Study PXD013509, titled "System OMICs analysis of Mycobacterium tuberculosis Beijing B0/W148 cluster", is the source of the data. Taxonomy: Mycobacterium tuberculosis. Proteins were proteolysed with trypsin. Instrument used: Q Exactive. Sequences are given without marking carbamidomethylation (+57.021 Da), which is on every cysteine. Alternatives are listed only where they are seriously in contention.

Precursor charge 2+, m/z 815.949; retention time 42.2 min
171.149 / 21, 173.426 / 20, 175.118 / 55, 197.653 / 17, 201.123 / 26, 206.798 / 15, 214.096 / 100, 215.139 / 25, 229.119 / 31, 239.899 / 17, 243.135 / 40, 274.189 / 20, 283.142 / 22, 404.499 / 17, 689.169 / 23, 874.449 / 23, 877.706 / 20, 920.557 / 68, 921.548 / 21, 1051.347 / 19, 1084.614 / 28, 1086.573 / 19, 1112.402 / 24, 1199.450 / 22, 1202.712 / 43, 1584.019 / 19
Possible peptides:
#1 IEADPANPVHLVTVR, 90%
Modifications: none
Molecular formula: C72H119N21O22
Matched intensity: 36%
Backbone bonds with an ion: 5 of 14
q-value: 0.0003
Protein: Sensory transduction protein RegX3 (regX3, P9WGL9)
Species: Mycobacterium tuberculosis
Observed mass: 1629.883 Da
Peak labels:
175.118 → y1
215.139 → a2
243.135 → b2
274.189 → y2
283.142 → int. PAN
920.557 → y8
1202.712 → y11